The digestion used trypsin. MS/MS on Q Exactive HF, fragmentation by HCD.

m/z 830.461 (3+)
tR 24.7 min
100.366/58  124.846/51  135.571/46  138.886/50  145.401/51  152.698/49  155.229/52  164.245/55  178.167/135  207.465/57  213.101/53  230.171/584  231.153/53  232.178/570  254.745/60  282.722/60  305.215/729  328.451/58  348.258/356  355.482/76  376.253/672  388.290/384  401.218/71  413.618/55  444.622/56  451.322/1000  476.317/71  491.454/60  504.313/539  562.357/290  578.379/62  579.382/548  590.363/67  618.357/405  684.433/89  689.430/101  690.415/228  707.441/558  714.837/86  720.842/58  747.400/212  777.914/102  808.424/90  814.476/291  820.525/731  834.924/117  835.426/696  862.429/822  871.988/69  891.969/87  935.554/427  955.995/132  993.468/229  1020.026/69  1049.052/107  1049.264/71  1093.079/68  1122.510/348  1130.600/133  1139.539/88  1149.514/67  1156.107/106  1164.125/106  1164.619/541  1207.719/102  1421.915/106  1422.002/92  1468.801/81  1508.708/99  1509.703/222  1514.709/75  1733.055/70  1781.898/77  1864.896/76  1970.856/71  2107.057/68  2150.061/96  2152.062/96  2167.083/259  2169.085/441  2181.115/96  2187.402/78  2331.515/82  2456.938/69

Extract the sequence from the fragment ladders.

From precursor m/z 830.461 and charge 3+, the neutral mass comes to 2488.361 Da.

y ladder, read from the C-terminal end, beginning with water plus a proton (19.018):
y1 451.322: +432.304 = K(+304.21)
y2 579.382: +128.060 = Q
y3 707.441: +128.059 = Q
y4 820.525: +113.084 = L/I
y5 935.554: +115.029 = D
Interval from the last y ion to the full peptide (MH+): 1553.81 = an unassigned stretch

b series (read from the N-terminus; start 1.007, a proton):
b1 376.253: +375.246 = A with the terminal +304.21
b2 504.313: +128.060 = Q
b3 618.357: +114.044 = N
b4 747.400: +129.043 = E
b5 862.429: +115.029 = D
b6 993.468: +131.039 = M
b7 1122.510: +129.042 = E

b 1122.510 plus y 935.554 differs from the neutral mass plus two protons by 432.31 = K(+304.21)

For the matched peptide, [TMTpro]-AQNEDMEK[TMTpro]DLQQK[TMTpro], the calculated mass is 2488.341 Da. The mass differences alone cannot distinguish L from I.

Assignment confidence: 99%
Ions assigned:
  451.32 y(1)
  862.43 b(5)
  820.53 y(4)
  305.22 cleaved tag
  835.43 b(9)²⁺
  376.25 b(1)
  707.44 y(3)
  579.38 y(2)
  504.31 b(2)
  935.55 y(5)
  618.36 b(3)
  348.26 a(1)
  1122.51 b(7)
  814.48 y(8)²⁺
  562.36 y(2)-NH3
  993.47 b(6)
  690.42 y(3)-NH3
  747.40 b(4)
  956.00 b(11)²⁺
  1049.05 y(12)-NH3²⁺
  777.91 b(8)²⁺
  689.43 y(3)-H2O
  808.42 DMEK[TMTpro] internal
  684.43 y(6)²⁺
  891.97 b(10)²⁺
  476.32 a(2)
  871.99 y(9)²⁺
  1020.03 b(12)²⁺
  590.36 a(3)